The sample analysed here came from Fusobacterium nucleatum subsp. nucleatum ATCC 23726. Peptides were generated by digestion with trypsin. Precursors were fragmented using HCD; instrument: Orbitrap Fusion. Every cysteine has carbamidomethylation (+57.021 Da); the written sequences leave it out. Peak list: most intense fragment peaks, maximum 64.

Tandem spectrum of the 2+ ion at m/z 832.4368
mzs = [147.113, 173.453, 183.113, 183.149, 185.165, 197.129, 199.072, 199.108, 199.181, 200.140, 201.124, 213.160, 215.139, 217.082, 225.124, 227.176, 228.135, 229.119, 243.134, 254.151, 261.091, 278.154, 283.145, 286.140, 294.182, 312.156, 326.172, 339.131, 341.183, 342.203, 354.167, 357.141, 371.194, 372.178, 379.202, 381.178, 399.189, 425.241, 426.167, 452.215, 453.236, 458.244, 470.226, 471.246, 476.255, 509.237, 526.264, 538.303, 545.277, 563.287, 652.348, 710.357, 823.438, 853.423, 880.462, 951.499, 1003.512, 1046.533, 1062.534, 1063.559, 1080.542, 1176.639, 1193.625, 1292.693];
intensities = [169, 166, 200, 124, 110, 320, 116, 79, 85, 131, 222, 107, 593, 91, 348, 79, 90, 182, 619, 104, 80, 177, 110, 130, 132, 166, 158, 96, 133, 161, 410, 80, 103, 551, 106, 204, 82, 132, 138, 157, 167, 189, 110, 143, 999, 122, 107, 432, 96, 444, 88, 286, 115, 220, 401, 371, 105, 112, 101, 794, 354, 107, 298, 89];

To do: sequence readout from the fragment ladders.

Precursor record: m/z 832.4368 | charge 2+ | neutral mass 1662.859 Da.

y ladder (C-terminus first), start = water + proton (19.018):
y1 147.113: +128.095 = K
y2 278.154: +131.041 = M
y3 379.202: +101.048 = T
y4 476.255: +97.053 = P
y5 563.287: +87.032 = S
y6 710.357: +147.070 = F
y7 823.438: +113.081 = L/I
y8 880.462: +57.024 = G
y9 951.499: +71.037 = A
y10 1080.542: +129.043 = E
y11 1193.625: +113.083 = L/I
y12 1292.693: +99.068 = V
From the last y ion to the whole peptide (MH+): 371.17 = an unassigned stretch

For the b series, read from the N-terminus and start from a proton (1.007):
b2 243.134: +242.127 = a gap that could be E + L/I, or K + N
b3 372.178: +129.044 = E
b4 471.246: +99.068 = V

Sequence with mass gaps: [242.127]EVLEAGLFSPTMK. Any L could be I.

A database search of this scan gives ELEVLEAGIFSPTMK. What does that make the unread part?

242.127: EL, 242.127 by calculation
Whole peptide: calculated 1662.854 Da, measured 1662.859.

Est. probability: 0.99
Annotation:
476.255 y4
243.134 b2
215.139 a2
372.178 b3
563.287 y5
354.167 b3-H2O
880.462 y8
951.499 y9
1080.542 y10
225.124 b2-H2O
1193.625 y11
710.357 y6
201.124 EV-CO internal
458.244 y4-H2O
229.119 EV internal
278.154 y2
147.113 y1
453.236 b4-H2O
342.203 LEV internal
471.246 b4
286.140 SPT internal
823.438 y7
185.165 VL-CO internal
213.160 VL internal
379.202 y3
371.194 LEAG internal
1062.534 y10-H2O
545.277 y5-H2O
1292.693 y12
199.108 PT internal